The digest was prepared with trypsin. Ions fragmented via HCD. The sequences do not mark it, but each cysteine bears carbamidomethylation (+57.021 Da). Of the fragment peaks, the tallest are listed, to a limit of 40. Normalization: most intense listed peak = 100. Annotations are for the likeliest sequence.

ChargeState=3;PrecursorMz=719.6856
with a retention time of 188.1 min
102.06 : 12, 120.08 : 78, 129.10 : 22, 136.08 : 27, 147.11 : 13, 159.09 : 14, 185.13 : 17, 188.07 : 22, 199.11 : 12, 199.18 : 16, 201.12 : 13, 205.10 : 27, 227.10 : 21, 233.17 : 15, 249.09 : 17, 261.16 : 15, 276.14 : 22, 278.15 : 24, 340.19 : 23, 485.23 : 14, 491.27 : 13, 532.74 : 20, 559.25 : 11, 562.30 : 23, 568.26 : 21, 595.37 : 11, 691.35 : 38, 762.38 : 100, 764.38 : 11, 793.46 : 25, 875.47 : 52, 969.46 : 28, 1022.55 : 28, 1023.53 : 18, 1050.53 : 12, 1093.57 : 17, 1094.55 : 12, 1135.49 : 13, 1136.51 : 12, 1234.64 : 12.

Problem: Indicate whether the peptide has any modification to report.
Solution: Yes, it has oxidation on M2.

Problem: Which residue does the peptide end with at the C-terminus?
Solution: Lysine (K)

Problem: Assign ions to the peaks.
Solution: y1 = 147.11, y2 = 278.15, y4 = 491.27, y5 = 562.30, y6 = 691.35, y7 = 762.38, y8 = 875.47, y9 = 1022.55, y10 = 1093.57, b2 = 249.09, b10^2+ = 532.74, b11^2+ = 568.26, y1-H2O = 129.10, b11-H2O^2+ = 559.25, internal LA = 185.13, internal FL-CO = 233.17, internal FL = 261.16, internal M(+15.99)K = 276.14, imm(E) = 102.06, imm(F) = 120.08

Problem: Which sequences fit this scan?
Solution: TM(+15.99)KPGSMSVEAFLAEANVMK
Est. probability: 85%
Also possible: TMKPGSM(+15.99)SVEAFLAEANVMK (15%)

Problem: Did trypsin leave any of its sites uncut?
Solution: Count: 0.